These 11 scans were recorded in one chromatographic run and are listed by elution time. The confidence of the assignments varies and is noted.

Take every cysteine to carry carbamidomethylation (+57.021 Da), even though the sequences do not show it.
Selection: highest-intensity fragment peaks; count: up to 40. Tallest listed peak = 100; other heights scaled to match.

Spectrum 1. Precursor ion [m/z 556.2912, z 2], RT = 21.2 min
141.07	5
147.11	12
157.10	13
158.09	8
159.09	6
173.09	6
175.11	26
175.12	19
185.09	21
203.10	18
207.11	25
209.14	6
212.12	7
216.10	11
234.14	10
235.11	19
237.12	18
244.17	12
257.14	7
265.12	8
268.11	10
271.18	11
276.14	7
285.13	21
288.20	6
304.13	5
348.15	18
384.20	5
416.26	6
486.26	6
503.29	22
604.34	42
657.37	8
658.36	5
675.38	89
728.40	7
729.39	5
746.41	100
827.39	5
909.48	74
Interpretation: TTYAATSQIR
Reliability: near certain, 99%
PTMs: none; Matched intensity: 82%; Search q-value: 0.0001; Protein: Small ribosomal subunit protein eS1 (RPS1, A0A175WDK0); Taxon: Madurella mycetomatis; Neutral mass: 1110.568 Da; Residues the ladder does not order: none
Fragment ions: 158.09 y1-NH3+, 173.09 AT internal, 175.11 a2+, 175.12 y1+, 185.09 b2-H2O+, 203.10 b2+, 207.11 YA-CO internal, 216.10 SQ internal, 235.11 YA internal, 237.12 TY-CO internal, 265.12 TY internal, 271.18 y2-NH3+, 288.20 y2+, 348.15 b3-H2O+, 416.26 y3+, 486.26 y4-NH3+, 503.29 y4+, 604.34 y5+, 657.37 y6-H2O+, 658.36 y6-NH3+, 675.38 y6+, 728.40 y7-H2O+, 729.39 y7-NH3+, 746.41 y7+, 909.48 y8+

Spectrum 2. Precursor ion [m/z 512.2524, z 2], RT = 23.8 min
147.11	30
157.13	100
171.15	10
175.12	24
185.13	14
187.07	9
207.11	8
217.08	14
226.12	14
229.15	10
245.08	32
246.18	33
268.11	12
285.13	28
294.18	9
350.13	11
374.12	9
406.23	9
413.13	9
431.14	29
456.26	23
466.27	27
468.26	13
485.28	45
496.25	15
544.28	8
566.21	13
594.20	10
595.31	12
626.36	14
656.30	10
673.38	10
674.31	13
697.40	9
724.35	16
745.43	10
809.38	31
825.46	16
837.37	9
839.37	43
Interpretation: ALDEEGYVK
Reliability: near certain, 99%
PTMs: none; Matched intensity: 44%; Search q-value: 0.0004; Protein: Apoptosis-inducing factor 2 (MMYC01_202532, A0A175W9P9); Taxon: Madurella mycetomatis; Neutral mass: 1022.490 Da; Residues the ladder does not order: A1-L2, G6-Y7
Fragment ions: 147.11 y1+, 157.13 a2+, 185.13 b2+, 229.15 y2-NH3+, 246.18 y2+, 350.13 EGY internal, 374.12 DEE internal, 431.14 DEEG internal, 466.27 y4+, 595.31 y5+, 724.35 y6+, 839.37 y7+

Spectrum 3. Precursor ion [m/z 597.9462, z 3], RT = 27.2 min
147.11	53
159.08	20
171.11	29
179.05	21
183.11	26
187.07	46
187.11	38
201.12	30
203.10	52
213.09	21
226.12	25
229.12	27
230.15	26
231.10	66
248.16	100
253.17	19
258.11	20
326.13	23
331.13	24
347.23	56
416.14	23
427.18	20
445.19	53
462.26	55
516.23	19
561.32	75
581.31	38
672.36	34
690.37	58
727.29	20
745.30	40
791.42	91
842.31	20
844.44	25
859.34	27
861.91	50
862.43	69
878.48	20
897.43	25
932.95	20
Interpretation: IGSGEADDNAATEVDVTK
Reliability: near certain, 99%
PTMs: none; Matched intensity: 74%; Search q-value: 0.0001; Protein: Large ribosomal subunit protein uL3 (MMYC01_200726, A0A175WGT8); Taxon: Madurella mycetomatis; Neutral mass: 1790.817 Da; Residues the ladder does not order: I1-G2, S3-D8
Fragment ions: 147.11 y1+, 159.08 GE-CO internal, 171.11 b2+, 183.11 VT-H2O internal, 187.07 GE internal, 201.12 VT internal, 203.10 TE-CO internal, 213.09 TE-H2O internal, 229.12 EV internal, 230.15 a3+, 231.10 TE internal, 248.16 y2+, 258.11 GEA internal, 331.13 GSGE internal, 347.23 y3+, 416.14 ADDN internal, 445.19 TEVD internal, 462.26 y4+, 561.32 y5+, 672.36 y6-H2O+, 690.37 y6+, 727.29 b8-H2O+, 745.30 b8+, 791.42 y7+, 842.31 b9-NH3+, 844.44 y8-H2O+, 859.34 b9+

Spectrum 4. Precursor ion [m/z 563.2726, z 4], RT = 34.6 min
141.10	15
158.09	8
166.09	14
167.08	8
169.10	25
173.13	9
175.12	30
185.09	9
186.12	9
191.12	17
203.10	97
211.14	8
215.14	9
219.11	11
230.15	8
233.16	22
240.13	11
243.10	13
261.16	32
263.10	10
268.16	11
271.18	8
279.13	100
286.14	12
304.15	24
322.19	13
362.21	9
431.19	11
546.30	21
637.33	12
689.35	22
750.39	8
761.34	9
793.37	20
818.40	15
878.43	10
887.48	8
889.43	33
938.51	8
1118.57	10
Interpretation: LPAFDAQMEETKAEAEREGK
Reliability: very likely, 90%
PTMs: none; Matched intensity: 13%; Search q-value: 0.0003; Protein: Homoserine dehydrogenase (MMYC01_202756, A0A175WCR3); Taxon: Madurella mycetomatis; Neutral mass: 2249.061 Da; Residues the ladder does not order: L1-P2, A3-E10, T11-K12, A15-K20
Fragment ions: 186.12 y2-H2O+, 211.14 b2+, 689.35 y6+, 818.40 y7+, 889.43 y8+, 1118.57 y10+

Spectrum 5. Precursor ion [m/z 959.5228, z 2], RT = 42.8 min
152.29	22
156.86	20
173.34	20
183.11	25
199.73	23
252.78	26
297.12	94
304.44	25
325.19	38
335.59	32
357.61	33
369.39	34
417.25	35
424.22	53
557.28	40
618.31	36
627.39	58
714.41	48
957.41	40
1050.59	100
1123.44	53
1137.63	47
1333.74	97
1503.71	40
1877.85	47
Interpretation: QGGAASIPVSPPAASPIAAQK
Reliability: very likely, 90%
PTMs: none; Matched intensity: 49%; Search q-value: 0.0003; Protein: Drebrin-like protein (MMYC01_202805, A0A175W8Z3); Taxon: Madurella mycetomatis; Neutral mass: 1917.031 Da; Residues the ladder does not order: Q1-I7, P8-V9, P11-A14, P16-I17, A18-K21
Fragment ions: 297.12 b4-NH3+, 417.25 y4+, 424.22 PPAAS internal, 627.39 y6+, 714.41 y7+, 1050.59 y11+, 1137.63 y12+, 1333.74 y14+

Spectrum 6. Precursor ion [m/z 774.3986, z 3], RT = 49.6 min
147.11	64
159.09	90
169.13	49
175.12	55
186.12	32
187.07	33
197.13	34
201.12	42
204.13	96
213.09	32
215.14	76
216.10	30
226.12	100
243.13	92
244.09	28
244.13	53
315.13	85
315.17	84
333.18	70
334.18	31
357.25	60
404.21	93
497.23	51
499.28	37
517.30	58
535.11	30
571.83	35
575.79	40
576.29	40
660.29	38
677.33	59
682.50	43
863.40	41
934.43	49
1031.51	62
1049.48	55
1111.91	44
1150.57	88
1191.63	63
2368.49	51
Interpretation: KANEAYWADKISQADLLAEGK
Reliability: very likely, 90%
PTMs: none; Matched intensity: 45%; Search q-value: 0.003; Protein: 5-methyltetrahydropteroyltriglutamate--homocysteine S-methyltransferase (MMYC01_210175, A0A175VRB1); Taxon: Madurella mycetomatis; Neutral mass: 2320.174 Da; Residues the ladder does not order: K1-Y6, K10-L16
Fragment ions: 147.11 y1+, 159.09 imm W, 186.12 y2-H2O+, 204.13 y2+, 315.13 ANE internal, 315.17 y3-H2O+, 333.18 y3+, 404.21 y4+, 497.23 b5-NH3+, 499.28 y5-H2O+, 517.30 y5+, 660.29 b6-NH3+, 677.33 b6+, 863.40 b7+, 934.43 b8+, 1049.48 b9+

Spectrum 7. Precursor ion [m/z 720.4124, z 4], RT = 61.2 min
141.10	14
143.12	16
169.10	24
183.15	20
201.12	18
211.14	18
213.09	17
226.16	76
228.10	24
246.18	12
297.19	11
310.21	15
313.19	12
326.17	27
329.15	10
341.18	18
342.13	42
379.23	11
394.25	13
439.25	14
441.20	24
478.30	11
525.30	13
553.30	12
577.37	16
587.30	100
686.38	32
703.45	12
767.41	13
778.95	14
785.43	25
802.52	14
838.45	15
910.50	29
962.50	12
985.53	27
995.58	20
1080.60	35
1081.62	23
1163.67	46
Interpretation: KAPLDLNSALGIEPAPKPAPIVVPDEVK
Reliability: very likely, 90%
PTMs: none; Matched intensity: 58%; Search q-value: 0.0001; Protein: NASP-related protein sim3 (MMYC01_202232, A0A175WAD2); Taxon: Madurella mycetomatis; Neutral mass: 2877.620 Da; Residues the ladder does not order: K1-P3, L4-D5, L6-A9, L10-G11, I12-E13, P14-K17, P18-A19, P20-I21, P24-E26, V27-K28
Fragment ions: 246.18 y2+, 297.19 b3+, 310.21 PIV internal, 326.17 PLD internal, 342.13 PDE internal, 379.23 PAPI internal, 394.25 PAPK internal, 439.25 PLDL internal, 441.20 VPDE internal, 478.30 PAPIV internal, 525.30 b5+, 553.30 PLDLN internal, 577.37 PAPIVV internal, 587.30 y5+, 686.38 y6+, 778.95 y15++, 785.43 y7+, 910.50 b9+, 995.58 y9+, 1080.60 b11+, 1163.67 y11+

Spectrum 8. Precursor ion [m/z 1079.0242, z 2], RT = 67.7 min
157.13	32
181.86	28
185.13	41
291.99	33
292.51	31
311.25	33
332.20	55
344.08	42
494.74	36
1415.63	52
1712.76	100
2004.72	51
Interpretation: ALFLPEASDYIASSGEETTR
Reliability: toss-up, 60%
Neutral mass: 2156.034 Da
Fragment ions: 157.13 a2+, 185.13 b2+, 332.20 b3+, 1415.63 y13+, 1712.76 y16+

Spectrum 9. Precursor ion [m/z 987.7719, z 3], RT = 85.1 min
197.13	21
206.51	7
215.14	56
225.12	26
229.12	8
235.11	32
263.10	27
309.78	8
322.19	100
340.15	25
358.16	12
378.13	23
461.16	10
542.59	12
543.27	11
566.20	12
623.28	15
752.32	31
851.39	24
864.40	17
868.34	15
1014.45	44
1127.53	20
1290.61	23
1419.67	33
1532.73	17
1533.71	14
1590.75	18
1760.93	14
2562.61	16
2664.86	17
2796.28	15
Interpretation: ELDFDALSGDGDHGLEYLYVEEGDFR
Reliability: very likely, 90%
PTMs: none; Matched intensity: 71%; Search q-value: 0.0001; Protein: Flavin-containing monooxygenase 1 (MMYC01_208184, A0A175VUK8); Taxon: Madurella mycetomatis; Neutral mass: 2960.294 Da; Residues the ladder does not order: E1-D3, F4-G14, E22-D24, F25-R26
Fragment ions: 215.14 a2+, 225.12 b2-H2O+, 229.12 LD internal, 235.11 DF-CO internal, 263.10 DF internal, 322.19 y2+, 340.15 b3-H2O+, 358.16 b3+, 378.13 DFD internal, 623.28 y5+, 752.32 y6+, 851.39 y7+, 1014.45 y8+, 1127.53 y9+, 1290.61 y10+, 1419.67 y11+, 1532.73 y12+

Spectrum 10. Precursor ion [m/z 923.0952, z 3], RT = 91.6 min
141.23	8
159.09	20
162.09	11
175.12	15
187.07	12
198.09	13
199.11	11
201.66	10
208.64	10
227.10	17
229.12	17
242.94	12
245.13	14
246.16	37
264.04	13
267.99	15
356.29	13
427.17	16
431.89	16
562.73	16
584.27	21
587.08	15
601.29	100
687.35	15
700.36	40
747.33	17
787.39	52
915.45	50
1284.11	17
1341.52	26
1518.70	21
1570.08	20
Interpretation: WLEESYDMTGEVVEAIQSVPEEAR
Reliability: very likely, 90%
PTMs: none; Matched intensity: 61%; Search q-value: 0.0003; Protein: E3 ubiquitin-protein ligase itt1 (MMYC01_200468, A0A175WH98); Taxon: Madurella mycetomatis; Neutral mass: 2766.264 Da; Residues the ladder does not order: W1-E11, V12-I16, P20-E22
Fragment ions: 159.09 imm W, 175.12 y1+, 187.07 GE internal, 199.11 PE-CO internal, 227.10 PE internal, 229.12 EV internal, 246.16 y2+, 584.27 y5-NH3+, 601.29 y5+, 700.36 y6+, 787.39 y7+, 915.45 y8+, 1341.52 b11+

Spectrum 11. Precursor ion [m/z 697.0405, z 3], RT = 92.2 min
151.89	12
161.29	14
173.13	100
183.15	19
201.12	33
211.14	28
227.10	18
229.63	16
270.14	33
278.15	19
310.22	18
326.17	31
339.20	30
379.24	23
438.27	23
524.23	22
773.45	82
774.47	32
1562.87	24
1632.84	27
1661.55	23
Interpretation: TVSIVGVLTDDTDPLVSVMK
Reliability: toss-up, 60%
Neutral mass: 2088.100 Da
Fragment ions: 173.13 a2+, 183.15 PL-CO internal, 201.12 b2+, 211.14 PL internal, 270.14 b3-H2O+, 278.15 y2+, 326.17 DPL internal, 773.45 y7+

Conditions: Organism: Madurella mycetomatis. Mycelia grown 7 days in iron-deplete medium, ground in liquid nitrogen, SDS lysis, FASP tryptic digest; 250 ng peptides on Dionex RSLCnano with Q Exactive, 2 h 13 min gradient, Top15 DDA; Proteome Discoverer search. Recorded for this sample: strain: MM55; material: mycelia; treatment: iron limitation; time: 7 days; medium: iron-deplete yeast nitrogen base with glucose and glutamine, pH 6.5; extract: SDS lysate, FASP tryptic digest. Enzymatic digestion was performed using trypsin. Recorded with HCD fragmentation (instrument: Q Exactive).